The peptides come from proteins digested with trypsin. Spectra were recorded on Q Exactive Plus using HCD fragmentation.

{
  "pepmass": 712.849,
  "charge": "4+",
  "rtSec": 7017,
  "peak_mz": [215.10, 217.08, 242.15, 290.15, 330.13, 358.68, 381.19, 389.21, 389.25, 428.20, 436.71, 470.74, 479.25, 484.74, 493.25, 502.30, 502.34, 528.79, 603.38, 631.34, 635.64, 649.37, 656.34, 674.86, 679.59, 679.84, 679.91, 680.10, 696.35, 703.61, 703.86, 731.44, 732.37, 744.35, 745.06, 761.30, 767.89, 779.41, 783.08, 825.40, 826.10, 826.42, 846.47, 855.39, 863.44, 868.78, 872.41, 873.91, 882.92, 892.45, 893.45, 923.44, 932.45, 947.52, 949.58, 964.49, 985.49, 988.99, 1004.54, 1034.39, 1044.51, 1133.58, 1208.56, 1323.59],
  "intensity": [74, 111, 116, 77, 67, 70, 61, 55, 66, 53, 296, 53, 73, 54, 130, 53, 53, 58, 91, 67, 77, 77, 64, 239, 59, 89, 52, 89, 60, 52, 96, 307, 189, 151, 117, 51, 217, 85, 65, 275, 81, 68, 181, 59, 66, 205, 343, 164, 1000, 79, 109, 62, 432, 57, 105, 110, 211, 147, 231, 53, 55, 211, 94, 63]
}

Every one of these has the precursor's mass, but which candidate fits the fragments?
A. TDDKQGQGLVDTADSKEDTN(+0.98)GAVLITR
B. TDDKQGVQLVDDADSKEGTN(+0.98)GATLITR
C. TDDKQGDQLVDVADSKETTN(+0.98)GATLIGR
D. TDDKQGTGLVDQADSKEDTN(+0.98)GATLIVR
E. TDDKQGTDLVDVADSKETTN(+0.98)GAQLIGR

Candidate B. b and y ions with a match: 3 for A, 22 for B, 7 for C, 1 for D and 1 for E.

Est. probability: 99%
Peak identities:
m/z 215.10: internal-VD
m/z 217.08: b2
m/z 242.15: internal-QL
m/z 330.13: internal-VDD
m/z 389.25: y3
m/z 428.20: b8-NH3++
m/z 436.71: b8++
m/z 484.74: b9-NH3++
m/z 493.25: b9++
m/z 502.34: y4
m/z 603.38: y5
m/z 631.34: y12++
m/z 674.86: y13++
m/z 731.44: y7
m/z 732.37: y14++
m/z 744.35: b7
m/z 767.89: y15++
m/z 825.40: y16++
m/z 846.47: y8
m/z 855.39: b8-NH3
m/z 872.41: b8
m/z 873.91: y17-H2O++
m/z 882.92: y17++
m/z 923.44: y18-H2O++
m/z 932.45: y18++
m/z 947.52: y9
m/z 985.49: b9
m/z 988.99: y19++
m/z 1004.54: y10
m/z 1044.51: y20-NH3++
m/z 1133.58: y11